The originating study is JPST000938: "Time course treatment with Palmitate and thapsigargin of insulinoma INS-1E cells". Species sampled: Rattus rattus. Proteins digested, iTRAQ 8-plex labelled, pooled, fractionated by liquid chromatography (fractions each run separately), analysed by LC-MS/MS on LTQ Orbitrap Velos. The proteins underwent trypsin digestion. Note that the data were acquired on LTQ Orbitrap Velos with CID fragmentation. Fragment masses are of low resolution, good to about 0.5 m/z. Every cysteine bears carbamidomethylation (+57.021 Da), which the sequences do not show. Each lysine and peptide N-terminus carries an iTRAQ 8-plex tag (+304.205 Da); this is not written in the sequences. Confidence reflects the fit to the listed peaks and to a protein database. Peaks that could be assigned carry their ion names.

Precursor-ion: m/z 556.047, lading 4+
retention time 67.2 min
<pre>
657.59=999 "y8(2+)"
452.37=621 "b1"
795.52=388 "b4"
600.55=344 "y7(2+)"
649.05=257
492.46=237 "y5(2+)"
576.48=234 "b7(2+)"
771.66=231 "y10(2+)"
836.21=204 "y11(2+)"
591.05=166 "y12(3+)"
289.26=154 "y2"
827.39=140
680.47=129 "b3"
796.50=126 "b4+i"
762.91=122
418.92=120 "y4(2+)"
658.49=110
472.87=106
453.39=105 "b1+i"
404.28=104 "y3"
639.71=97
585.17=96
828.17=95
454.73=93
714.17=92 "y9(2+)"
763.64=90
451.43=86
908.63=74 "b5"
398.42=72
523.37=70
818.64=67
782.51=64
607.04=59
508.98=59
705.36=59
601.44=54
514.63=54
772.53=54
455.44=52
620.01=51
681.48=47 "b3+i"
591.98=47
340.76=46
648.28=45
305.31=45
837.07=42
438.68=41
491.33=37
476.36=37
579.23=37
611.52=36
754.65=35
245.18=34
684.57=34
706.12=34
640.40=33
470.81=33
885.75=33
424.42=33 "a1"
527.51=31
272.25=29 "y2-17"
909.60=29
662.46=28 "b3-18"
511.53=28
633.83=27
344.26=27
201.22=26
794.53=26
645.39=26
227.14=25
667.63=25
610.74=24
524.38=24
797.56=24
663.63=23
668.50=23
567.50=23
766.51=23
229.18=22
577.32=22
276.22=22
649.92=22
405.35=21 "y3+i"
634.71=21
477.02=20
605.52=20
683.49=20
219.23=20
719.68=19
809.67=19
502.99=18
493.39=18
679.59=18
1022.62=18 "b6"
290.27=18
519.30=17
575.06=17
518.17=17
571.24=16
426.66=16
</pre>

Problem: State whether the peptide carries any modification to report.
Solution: Nope.

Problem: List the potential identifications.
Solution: FVEDLNESFKDNR (very high, 99%)